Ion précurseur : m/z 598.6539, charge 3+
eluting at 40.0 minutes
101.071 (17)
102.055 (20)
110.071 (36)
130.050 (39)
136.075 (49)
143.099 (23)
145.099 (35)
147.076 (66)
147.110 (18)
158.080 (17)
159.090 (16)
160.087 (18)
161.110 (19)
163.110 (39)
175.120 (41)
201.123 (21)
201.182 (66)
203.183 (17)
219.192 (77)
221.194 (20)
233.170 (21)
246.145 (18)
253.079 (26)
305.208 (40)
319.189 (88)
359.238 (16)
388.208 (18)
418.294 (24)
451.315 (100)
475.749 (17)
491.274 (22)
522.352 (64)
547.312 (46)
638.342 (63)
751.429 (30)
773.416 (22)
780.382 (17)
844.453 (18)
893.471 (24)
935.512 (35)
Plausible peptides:
#1 [iTRAQ8plex]-NQFANAADEAVAIR | 90%
Modified residues: an iTRAQ 8-plex tag on the N-terminus
Theoretical neutral mass: 1792.9375 Da
Precursor error: +1.3 ppm
Matched intensity: 13%
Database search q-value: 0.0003
Observed mass: 1792.940 Da
Order taken from the database: N1-Q2, F3-A6, D8-V11, A12-I13
Labelled peaks:
| m/z | ion |
|---|---|
| 547.312 | b2 |
| 175.120 | y1 |
| 773.416 | y7 |
| 102.055 | imm E |
| 844.453 | y8 |
| 101.071 | imm Q |
| 359.238 | y3 |

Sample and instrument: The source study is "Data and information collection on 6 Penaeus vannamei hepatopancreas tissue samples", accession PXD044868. Sample species: Penaeus vannamei. The sample: material: hepatopancreas; treatment: white spot syndrome virus infection; time: 12 h post infection. The protein sample was treated with trypsin for digestion. The mass spectrometer used for acquisition was Q Exactive HF.